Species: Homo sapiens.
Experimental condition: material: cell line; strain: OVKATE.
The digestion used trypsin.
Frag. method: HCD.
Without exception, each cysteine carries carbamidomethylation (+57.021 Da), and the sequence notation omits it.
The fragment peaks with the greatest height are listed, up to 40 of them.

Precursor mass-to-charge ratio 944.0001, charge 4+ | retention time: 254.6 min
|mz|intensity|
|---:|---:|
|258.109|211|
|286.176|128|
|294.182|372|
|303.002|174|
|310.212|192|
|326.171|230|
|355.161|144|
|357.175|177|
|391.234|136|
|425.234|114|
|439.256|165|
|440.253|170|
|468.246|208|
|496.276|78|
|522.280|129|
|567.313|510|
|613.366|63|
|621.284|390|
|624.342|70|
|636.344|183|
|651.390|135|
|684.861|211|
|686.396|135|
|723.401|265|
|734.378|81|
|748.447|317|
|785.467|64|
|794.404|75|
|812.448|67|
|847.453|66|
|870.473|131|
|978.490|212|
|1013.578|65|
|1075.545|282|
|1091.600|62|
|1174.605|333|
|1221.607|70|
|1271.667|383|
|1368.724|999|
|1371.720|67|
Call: AADPLVGVFLWGVAHSINELSQVPPPVMLLPDDFK at M+1
How sure: weak
Alternative assignments: AADPLVGVFLWGVAHSIN[+0.9840]ELSQVPPPVMLLPDDFK (very weak); AADPLVGVFLWGVAHSINELSQ[+0.9840]VPPPVMLLPDDFK (very weak)
Protein: Phosphatidylinositol 5-phosphate 4-kinase type-2 gamma (PIP4K2C, Q8TBX8)
Residues: 43-77
Fragment matches (first sequence): 1368.724 is y(12); 567.313 is b(6); 621.284 is y(5); 1271.667 is y(11); 294.182 is y(2); 1174.605 is y(10); 723.401 is b(8); 326.171 is internal DPL; 978.490 is y(8); 258.109 is b(3); 684.861 is y(12)++; 468.246 is b(5); 310.212 is internal PLV; 636.344 is y(11)++; 357.175 is internal INE; 440.253 is a(5); 439.256 is internal LLPD; 355.161 is b(4); 391.234 is internal VPPP; 651.390 is internal PPVMLL; 870.473 is b(9); 734.378 is y(6); 624.342 is b(7); 847.453 is y(7)